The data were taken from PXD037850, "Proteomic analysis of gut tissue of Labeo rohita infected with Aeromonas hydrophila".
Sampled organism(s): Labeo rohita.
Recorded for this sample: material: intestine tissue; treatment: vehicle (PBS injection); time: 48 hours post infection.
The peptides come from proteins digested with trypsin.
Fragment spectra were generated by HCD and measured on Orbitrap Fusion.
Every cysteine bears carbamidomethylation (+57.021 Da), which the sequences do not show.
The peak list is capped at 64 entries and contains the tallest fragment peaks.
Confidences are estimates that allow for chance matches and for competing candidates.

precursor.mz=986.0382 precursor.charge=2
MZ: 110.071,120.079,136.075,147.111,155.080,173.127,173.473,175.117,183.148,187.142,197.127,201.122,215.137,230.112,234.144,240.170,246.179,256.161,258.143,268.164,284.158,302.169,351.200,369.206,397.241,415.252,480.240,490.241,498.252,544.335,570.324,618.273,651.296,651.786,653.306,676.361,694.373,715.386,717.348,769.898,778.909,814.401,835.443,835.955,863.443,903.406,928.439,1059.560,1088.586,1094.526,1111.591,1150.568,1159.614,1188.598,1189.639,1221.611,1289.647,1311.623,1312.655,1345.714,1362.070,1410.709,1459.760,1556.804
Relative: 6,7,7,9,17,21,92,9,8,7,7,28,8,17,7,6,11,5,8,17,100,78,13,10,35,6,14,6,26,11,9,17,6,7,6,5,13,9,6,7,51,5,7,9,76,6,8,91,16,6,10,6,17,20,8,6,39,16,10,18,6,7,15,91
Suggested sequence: SLTLPGLTEPVPLYEDVK - 99%
Calculated monoisotopic mass: 1970.0612 Da | Observed mass: 1970.062 Da
Identified fragments:
136.075 → immonium Y
147.111 → y1
155.080 → PG internal
173.127 → a2
187.142 → LT-28 internal
197.127 → PV internal
201.122 → b2
215.137 → LT internal
246.179 → y2
268.164 → LPG internal
284.158 → b3-18
302.169 → b3
397.241 → b4-18
415.252 → b4
490.241 → y4
498.252 → PGLTE internal
570.324 → PVPLY internal
618.273 → PLYED internal
653.306 → y5
769.898 → y14-18^2
778.909 → y14^2
835.443 → y15^2
863.443 → y7
1059.560 → y9
1188.598 → y10
1289.647 → y11
1459.760 → y13
1556.804 → y14